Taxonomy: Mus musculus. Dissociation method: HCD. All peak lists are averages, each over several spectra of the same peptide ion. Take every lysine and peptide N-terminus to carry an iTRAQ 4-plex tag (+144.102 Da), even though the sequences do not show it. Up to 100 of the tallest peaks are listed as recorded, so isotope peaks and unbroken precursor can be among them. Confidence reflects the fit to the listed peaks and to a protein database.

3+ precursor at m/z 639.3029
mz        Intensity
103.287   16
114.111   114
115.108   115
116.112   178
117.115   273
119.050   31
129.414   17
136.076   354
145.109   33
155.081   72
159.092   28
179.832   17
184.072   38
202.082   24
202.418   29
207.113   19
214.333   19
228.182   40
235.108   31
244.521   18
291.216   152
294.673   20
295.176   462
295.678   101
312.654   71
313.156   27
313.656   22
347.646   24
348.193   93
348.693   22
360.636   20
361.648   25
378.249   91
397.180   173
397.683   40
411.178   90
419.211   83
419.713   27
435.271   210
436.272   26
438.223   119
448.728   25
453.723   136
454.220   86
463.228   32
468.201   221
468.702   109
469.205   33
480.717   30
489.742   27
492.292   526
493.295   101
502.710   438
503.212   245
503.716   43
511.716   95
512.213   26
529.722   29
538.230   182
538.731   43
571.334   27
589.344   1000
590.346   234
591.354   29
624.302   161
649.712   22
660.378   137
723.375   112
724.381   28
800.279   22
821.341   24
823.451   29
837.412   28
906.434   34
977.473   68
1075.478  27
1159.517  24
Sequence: SHS[+79.9663]WVNSAYAPGGSK - 0.65; or S[+79.9663]HSWVNSAYAPGGSK - 0.35
What each peak is under the best match:
- 291.216: y1
- 378.249: y2
- 435.271: y3
- 492.292: y4
- 589.344: y5
- 295.176: y5^2+
- 660.378: y6
- 823.451: y7
- 361.648: b4^2+
- 821.341: b5
- 411.178: b5^2+
- 468.201: b6^2+
- 511.716: b7^2+
- 571.334: y5-18
- 438.223: b3-98
- 624.302: b4-98
- 312.654: b4-98^2+
- 723.375: b5-98
- 837.412: b6-98
- 419.211: b6-98^2+
- 502.710: b7-18^2+
- 538.230: b8-18^2+
- 155.081: internal-PG
- 184.072: internal-NS-18
- 202.082: internal-NS
- 207.113: internal-AY-28
- 235.108: internal-AY
- 136.076: immonium Y
- 159.092: immonium W
- 145.109: cleaved tag
- 114.111: reporter
- 115.108: reporter
- 116.112: reporter
- 117.115: reporter
- 295.678: y5^2+ M+1
- 313.156: b4-98^2+ M+1
- 313.656: b4-98^2+ M+2
- 419.713: b6-98^2+ M+1
- 436.272: y3 M+1
- 468.702: b6^2+ M+1
- 469.205: b6^2+ M+2
- 493.295: y4 M+1
- 503.212: b7-18^2+ M+1
- 503.716: b7-18^2+ M+2
- 512.213: b7^2+ M+1
- 538.731: b8-18^2+ M+1
- 590.346: y5 M+1
- 591.354: y5 M+2
- 724.381: b5-98 M+1